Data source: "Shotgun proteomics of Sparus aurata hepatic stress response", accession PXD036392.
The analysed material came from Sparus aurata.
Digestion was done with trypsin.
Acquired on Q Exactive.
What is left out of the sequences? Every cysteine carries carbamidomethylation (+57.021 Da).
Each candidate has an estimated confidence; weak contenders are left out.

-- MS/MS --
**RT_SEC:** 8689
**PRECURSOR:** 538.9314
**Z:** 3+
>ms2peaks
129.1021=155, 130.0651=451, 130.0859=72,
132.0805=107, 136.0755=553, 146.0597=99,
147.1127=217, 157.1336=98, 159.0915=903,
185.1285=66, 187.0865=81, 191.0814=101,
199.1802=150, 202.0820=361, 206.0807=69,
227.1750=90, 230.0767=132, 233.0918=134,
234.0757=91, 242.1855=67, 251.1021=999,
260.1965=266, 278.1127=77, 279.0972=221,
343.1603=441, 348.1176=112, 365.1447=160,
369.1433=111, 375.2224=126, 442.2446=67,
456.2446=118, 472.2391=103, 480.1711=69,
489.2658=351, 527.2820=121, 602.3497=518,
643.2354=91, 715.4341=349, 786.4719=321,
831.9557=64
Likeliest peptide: DYSNYWAIINDLK
Conf.: 99%
Also possible: -
Modified residues: none; Calculated mass: 1613.7726 Da; Precursor mass error: -0.1 ppm; Share of listed intensity explained: 83%; Backbone bonds with an ion: 10 of 12; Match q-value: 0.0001; Order not shown by the fragments: D1-Y2, S3-N4
Ion assignments: 129.1021 [y1-H2O], 130.0859 [y1-NH3], 136.0755 [immonium Y], 147.1127 [y1], 157.1336 [int. AI-CO], 159.0915 [immonium W], 185.1285 [int. AI], 199.1802 [int. II-CO], 202.0820 [int. SN], 227.1750 [int. II], 230.0767 [int. ND], 242.1855 [y2-H2O], 251.1021 [a2], 260.1965 [y2], 278.1127 [int. NY], 279.0972 [b2], 343.1603 [int. IND], 348.1176 [b3-H2O], 365.1447 [int. YSN], 375.2224 [y3], 456.2446 [int. IIND], 472.2391 [y4-NH3], 480.1711 [b4], 489.2658 [y4], 602.3497 [y5], 643.2354 [b5], 715.4341 [y6], 786.4719 [y7]